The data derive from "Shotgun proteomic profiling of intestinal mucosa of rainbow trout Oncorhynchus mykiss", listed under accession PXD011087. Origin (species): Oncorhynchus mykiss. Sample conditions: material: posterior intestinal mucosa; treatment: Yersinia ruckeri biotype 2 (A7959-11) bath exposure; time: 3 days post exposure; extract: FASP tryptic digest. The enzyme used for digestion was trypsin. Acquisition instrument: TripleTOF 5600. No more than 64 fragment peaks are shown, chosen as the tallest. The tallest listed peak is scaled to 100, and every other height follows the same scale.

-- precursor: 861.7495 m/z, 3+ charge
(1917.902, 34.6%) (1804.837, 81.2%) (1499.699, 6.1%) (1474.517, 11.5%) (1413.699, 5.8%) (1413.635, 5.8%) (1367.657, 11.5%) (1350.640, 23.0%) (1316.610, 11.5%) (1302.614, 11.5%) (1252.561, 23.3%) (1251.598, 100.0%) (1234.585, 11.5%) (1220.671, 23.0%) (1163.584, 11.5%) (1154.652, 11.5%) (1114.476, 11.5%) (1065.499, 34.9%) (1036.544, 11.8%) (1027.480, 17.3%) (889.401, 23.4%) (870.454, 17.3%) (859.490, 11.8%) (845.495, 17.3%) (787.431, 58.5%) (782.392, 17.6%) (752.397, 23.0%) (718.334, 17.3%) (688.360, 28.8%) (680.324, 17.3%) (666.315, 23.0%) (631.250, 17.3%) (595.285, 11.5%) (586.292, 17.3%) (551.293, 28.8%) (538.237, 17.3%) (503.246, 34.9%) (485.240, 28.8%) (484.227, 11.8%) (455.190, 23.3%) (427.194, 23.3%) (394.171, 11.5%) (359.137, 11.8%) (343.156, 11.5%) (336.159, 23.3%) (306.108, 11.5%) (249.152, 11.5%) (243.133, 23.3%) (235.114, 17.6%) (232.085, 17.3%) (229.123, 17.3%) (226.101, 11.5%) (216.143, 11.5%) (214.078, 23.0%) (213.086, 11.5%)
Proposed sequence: SSGVTAYLPGNGEVWYDVHTFQR
Est. probability: 90%
PTMs: none
Calculated monoisotopic mass: 2582.2190 Da
Intensity explained: 47%
Observed mass: 2582.227 Da
Fragment annotation: 1251.60 is y9+; 1804.84 is y15+; 787.43 is y6+; 503.25 is b6+; 1065.50 is y8+; 1917.90 is y16+; 485.24 is b6-H2O+; 551.29 is y4+; 688.36 is y5+; 455.19 is int(PGNGE); 214.08 is b3-H2O+; 666.32 is b7+; 1350.64 is y10+; 1234.59 is y9-NH3+